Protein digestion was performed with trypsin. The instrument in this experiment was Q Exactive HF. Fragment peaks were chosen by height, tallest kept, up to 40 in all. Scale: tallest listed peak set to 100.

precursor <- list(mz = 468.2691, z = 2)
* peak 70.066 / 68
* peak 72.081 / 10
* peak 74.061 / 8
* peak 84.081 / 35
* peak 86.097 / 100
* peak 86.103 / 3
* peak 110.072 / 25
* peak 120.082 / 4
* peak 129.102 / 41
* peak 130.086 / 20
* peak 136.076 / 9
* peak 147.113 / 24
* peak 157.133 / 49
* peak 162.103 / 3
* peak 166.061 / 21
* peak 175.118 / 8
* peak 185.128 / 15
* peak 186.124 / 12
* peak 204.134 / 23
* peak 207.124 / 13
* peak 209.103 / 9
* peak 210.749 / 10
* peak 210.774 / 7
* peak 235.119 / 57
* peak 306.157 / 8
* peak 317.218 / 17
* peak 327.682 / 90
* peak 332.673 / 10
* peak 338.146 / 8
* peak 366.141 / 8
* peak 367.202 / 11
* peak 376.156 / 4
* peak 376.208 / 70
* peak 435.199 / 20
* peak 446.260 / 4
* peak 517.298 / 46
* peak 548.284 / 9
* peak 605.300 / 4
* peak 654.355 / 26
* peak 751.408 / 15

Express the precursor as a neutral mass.
Neutral mass = 2 × (m/z − 1.00728) = 934.524 Da.

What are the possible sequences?
LAPHAEIGK
Match confidence: 99%

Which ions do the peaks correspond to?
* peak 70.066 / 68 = Imm-P
* peak 72.081 / 10 = none
* peak 74.061 / 8 = none
* peak 84.081 / 35 = Imm-K-NH3
* peak 86.097 / 100 = Imm-L/I
* peak 86.103 / 3 = none
* peak 110.072 / 25 = Imm-H
* peak 120.082 / 4 = none
* peak 129.102 / 41 = y1-H2O
* peak 130.086 / 20 = y1-NH3
* peak 136.076 / 9 = none
* peak 147.113 / 24 = y1
* peak 157.133 / 49 = a2
* peak 162.103 / 3 = none
* peak 166.061 / 21 = none
* peak 175.118 / 8 = none
* peak 185.128 / 15 = b2
* peak 186.124 / 12 = y2-H2O
* peak 204.134 / 23 = y2
* peak 207.124 / 13 = int PH-CO
* peak 209.103 / 9 = int HA
* peak 210.749 / 10 = none
* peak 210.774 / 7 = none
* peak 235.119 / 57 = int PH
* peak 306.157 / 8 = int APH
* peak 317.218 / 17 = y3
* peak 327.682 / 90 = y6²⁺
* peak 332.673 / 10 = none
* peak 338.146 / 8 = int HAE
* peak 366.141 / 8 = none
* peak 367.202 / 11 = y7-H2O²⁺
* peak 376.156 / 4 = none
* peak 376.208 / 70 = y7²⁺
* peak 435.199 / 20 = int PHAE
* peak 446.260 / 4 = y4
* peak 517.298 / 46 = y5
* peak 548.284 / 9 = int PHAEI
* peak 605.300 / 4 = int PHAEIG
* peak 654.355 / 26 = y6
* peak 751.408 / 15 = y7

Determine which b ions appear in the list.
b2.